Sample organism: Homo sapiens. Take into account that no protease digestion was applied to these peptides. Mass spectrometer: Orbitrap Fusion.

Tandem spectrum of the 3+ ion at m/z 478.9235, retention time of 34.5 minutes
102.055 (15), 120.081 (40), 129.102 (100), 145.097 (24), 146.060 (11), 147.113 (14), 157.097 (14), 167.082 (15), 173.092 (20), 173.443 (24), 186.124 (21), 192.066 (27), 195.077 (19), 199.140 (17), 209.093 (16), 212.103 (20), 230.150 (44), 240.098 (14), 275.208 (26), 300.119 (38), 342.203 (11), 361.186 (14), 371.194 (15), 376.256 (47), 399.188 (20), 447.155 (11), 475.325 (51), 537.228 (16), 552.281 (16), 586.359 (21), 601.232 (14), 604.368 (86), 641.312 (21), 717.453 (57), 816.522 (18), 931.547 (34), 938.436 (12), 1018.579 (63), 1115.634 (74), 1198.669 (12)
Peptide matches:
* ATM(ox)PSDVLEVTKK (prob. 99%)
Mods: oxidation on M3 | Molecular formula: C61H107N15O22S | Precursor mass error: +3.5 ppm | Share of listed intensity explained: 73% | Bonds covered: 11 of 12 | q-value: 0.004 | From protein: Eukaryotic initiation factor 4A-I (EIF4A1, P60842) | Taxon: Homo sapiens | Precursor neutral mass: 1433.749 Da | Residues whose order the peaks leave open: A1-T2
Matched peaks: 102.06 = immonium E; 129.10 = y1-H2O; 145.10 = a2; 147.11 = y1; 173.09 = b2; 230.15 = internal-TK; 275.21 = y2; 300.12 = internal-PSD; 342.20 = internal-VLE; 376.26 = y3; 399.19 = internal-PSDV; 447.16 = internal-M(ox)PSD; 475.33 = y4; 586.36 = y5-H2O; 601.23 = b6-H2O; 604.37 = y5; 641.31 = internal-PSDVLE; 717.45 = y6; 816.52 = y7; 931.55 = y8; 1018.58 = y9; 1115.63 = y10; 1198.67 = y11-CH4SO